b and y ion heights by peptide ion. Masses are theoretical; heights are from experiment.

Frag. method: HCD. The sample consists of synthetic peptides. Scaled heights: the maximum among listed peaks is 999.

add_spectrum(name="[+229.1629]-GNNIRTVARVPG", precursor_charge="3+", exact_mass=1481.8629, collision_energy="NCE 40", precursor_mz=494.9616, mz_values=[173.09, 515.28, 699.41, 528.31, 401.23, 428.26, 499.30, 492.79, 392.73, 628.36, 598.85, 272.16, 443.26, 287.19, 484.80], intensity_values=[999, 759, 460, 330, 300, 300, 240, 180, 150, 140, 130, 80, 60, 50, 40], ann=["y2", "b3", "y7", "b8++", "b2", "y4", "y5", "b7++", "b5++", "b4", "y11++", "y3", "b6++", "b1", "y9++"])

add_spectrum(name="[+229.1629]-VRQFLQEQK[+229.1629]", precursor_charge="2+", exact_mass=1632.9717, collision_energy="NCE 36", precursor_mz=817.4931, mz_values=[376.28, 504.33, 1130.65, 1258.71, 1149.65, 874.52, 485.34, 633.38, 761.44, 329.24, 1021.59, 1001.61, 653.38, 760.47, 873.55, 1305.75, 565.83], intensity_values=[999, 480, 430, 280, 260, 250, 240, 230, 210, 160, 160, 150, 120, 120, 120, 90, 40], ann=["y1", "y2", "b7", "b8", "y7", "y5", "b2", "y3", "y4", "b1", "y6", "b6", "y8++", "b4", "b5", "y8", "b7++"])

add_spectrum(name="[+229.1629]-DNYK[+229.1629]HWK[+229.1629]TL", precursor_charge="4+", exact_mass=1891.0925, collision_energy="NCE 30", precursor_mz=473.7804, mz_values=[490.28, 558.81, 590.41, 372.88, 345.20, 434.90, 776.49, 459.24, 457.28, 516.64, 233.15, 553.99, 388.75, 132.10, 913.55, 635.91, 478.63], intensity_values=[999, 789, 370, 290, 240, 220, 190, 160, 150, 150, 80, 80, 40, 30, 30, 20, 10], ann=["b4++", "b5++", "y3", "b5+++", "b1", "b6+++", "y4", "b2", "y5++", "y8+++", "y2", "b7+++", "y4++", "y1", "y5", "y6++", "y7+++"])

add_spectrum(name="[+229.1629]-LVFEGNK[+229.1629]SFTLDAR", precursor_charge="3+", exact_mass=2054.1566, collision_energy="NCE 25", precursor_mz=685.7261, mz_values=[905.51, 246.16, 669.37, 856.96, 343.25, 718.43, 807.43, 941.03, 175.12, 442.32, 623.88, 740.93, 667.40, 791.46, 848.00], intensity_values=[999, 669, 50, 40, 30, 30, 30, 30, 20, 20, 20, 20, 10, 10, 10], ann=["b12++", "y2", "y10++", "y13++", "b1", "b4", "y12++", "b13++", "y1", "b2", "b7++", "b9++", "b8++", "b10++", "b11++"])

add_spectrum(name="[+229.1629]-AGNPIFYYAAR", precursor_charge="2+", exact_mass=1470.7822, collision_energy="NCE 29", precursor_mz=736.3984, mz_values=[472.27, 175.12, 1000.53, 829.48, 301.21, 682.41, 992.54, 1171.59, 1297.68, 358.23, 1226.64, 643.32, 1155.60, 480.26, 1114.57, 317.19, 569.32, 246.16, 903.47], intensity_values=[999, 709, 679, 519, 500, 470, 410, 400, 210, 200, 190, 140, 140, 110, 110, 80, 80, 60, 30], ann=["b3", "y1", "y8", "b6", "b1", "b5", "b7", "y10", "b10", "b2", "b9", "y5", "b8", "y4", "y9", "y3", "b4", "y2", "y7"])

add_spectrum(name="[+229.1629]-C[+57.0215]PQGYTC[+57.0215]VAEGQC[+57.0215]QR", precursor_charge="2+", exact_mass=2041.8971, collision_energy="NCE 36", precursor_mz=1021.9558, mz_values=[390.20, 648.29, 175.12, 848.37, 615.31, 672.33, 835.40, 1096.48, 1208.51, 827.36, 1107.47, 947.44, 303.18, 463.21, 936.44, 1195.54, 1266.58, 1653.71, 1428.60], intensity_values=[999, 509, 170, 160, 140, 140, 140, 120, 90, 80, 80, 70, 60, 60, 60, 60, 60, 60, 50], ann=["b1", "y5", "y1", "y7", "b3", "b4", "b5", "b7", "y10", "y14++", "y9", "y8", "y2", "y3", "b6", "b8", "b9", "y14", "y12"])

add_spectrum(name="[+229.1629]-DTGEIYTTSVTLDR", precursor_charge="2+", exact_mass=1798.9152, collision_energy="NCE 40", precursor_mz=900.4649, mz_values=[345.20, 175.12, 503.27, 632.31, 745.39, 446.24, 504.28, 908.46, 1455.73, 1055.54, 290.15, 690.38, 791.43, 892.47, 403.23, 1354.68, 603.35, 1009.50, 1168.62, 1297.66, 1110.55, 1197.58, 1625.81], intensity_values=[999, 779, 729, 549, 400, 270, 170, 140, 140, 100, 90, 70, 70, 70, 60, 60, 50, 50, 40, 30, 20, 20, 20], ann=["b1", "y1", "b3", "b4", "b5", "b2", "y4", "b6", "y13", "y9", "y2", "y6", "y7", "y8", "y3", "y12", "y5", "b7", "y10", "y11", "b8", "b9", "b13"])